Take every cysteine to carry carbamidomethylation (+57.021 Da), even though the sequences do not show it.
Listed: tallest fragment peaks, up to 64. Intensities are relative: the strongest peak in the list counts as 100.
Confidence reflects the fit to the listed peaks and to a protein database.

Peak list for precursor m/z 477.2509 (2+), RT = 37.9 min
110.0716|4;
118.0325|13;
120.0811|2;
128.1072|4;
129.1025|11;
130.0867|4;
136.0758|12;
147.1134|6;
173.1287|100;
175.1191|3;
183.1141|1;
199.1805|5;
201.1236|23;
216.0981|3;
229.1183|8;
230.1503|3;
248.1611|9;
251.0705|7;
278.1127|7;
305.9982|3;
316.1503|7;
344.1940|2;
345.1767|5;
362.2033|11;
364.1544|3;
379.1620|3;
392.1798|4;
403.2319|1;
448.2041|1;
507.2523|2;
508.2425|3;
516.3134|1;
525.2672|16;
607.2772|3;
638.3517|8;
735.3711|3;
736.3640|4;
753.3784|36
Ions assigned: 147.1134 = y1; 248.1611 = y2; 362.2033 = y3; 525.2672 = y4; 638.3517 = y5; 753.3784 = y6; 201.1236 = b2; 316.1503 = b3; 129.1025 = y1-H2O; 130.0867 = y1-NH3; 230.1503 = y2-H2O; 344.1940 = y3-H2O; 345.1767 = y3-NH3; 507.2523 = y4-H2O; 508.2425 = y4-NH3; 735.3711 = y6-H2O; 183.1141 = b2-H2O; 173.1287 = a2; 216.0981 = int(NT); 229.1183 = int(LD); 278.1127 = int(YN); 379.1620 = int(YNT); 392.1798 = int(DIY); 136.0758 = immonium Y
Rank 1: SLDIYNTK [0.99]
Modified residues: none
Molecular formula: C42H68N10O15
Mass error: +0.7 ppm
Bond coverage: 6 of 7
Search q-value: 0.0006
From protein: Threonine-phosphate decarboxylase (CD630_26920, Q183C6)
Residues: 286-293
Organism: Clostridioides difficile
Measured neutral mass: 952.487 Da
Residues the ladder does not order: S1-L2

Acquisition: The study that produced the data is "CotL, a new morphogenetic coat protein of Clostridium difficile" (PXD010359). Organism: Clostridioides difficile 630. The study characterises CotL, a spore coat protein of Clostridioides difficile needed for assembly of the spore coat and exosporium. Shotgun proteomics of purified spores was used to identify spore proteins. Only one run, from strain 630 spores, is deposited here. Sample details: strain: 630; material: spores; extract: total spore proteins, urea 8 M. Digestion protease: trypsin. MS2 spectra: HCD, acquired on Q Exactive HF.